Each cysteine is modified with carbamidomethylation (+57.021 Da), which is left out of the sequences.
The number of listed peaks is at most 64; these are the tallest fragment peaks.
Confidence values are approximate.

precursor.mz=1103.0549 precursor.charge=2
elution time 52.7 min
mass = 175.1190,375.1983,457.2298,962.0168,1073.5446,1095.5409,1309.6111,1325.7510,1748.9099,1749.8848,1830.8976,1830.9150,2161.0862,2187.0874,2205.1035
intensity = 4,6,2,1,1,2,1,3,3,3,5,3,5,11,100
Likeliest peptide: HYRPTIKPTTGFSASADAER
Match probability: 60%
Precursor neutral mass: 2204.095 Da
Matched peaks: y(1) at 175.1190; y(3) at 375.1983; b(3) at 457.2298; y(13) at 1309.6111; b(17) at 1830.9150; precursor at 2205.1035

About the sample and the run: Source organism: Schistosoma mansoni. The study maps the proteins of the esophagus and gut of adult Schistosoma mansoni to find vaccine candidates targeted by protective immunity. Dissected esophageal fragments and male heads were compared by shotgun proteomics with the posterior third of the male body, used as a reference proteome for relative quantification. Enzyme used for proteolysis: trypsin.